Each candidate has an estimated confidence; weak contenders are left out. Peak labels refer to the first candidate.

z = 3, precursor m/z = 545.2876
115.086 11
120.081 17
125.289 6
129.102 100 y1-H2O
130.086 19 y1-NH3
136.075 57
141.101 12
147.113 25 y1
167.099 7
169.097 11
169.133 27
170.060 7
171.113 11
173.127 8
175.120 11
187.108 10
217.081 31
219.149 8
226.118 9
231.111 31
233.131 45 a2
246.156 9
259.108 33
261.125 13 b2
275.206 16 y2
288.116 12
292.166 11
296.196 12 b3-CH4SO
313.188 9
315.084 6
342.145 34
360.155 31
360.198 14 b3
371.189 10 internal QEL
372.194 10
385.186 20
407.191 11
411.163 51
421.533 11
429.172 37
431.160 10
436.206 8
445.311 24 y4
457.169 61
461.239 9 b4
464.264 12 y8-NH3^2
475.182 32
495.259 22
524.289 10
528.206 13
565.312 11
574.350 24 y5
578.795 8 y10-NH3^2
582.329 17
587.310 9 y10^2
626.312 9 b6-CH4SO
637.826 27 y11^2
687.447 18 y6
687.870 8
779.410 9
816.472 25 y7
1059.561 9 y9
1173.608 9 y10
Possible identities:
  M(ox)IVTNDQELEGLKK	99%
Monoisotopic mass: 1632.8393 Da | Error: +1.0 ppm | Bonds covered: 10 of 13 | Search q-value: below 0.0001 | From protein: Methionine aminopeptidase (map, A0ABN3Z8L6) | Residues: 1-14 | Measured neutral mass: 1632.841 Da

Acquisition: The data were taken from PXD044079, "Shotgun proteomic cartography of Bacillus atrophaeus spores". Taxonomy: Bacillus atrophaeus ATCC 9372. Experimental condition: strain: ATCC 9372; material: spores; extract: SDS-PAGE single band, trypsin digest. Digestion: trypsin. MS instrument: Q Exactive HF.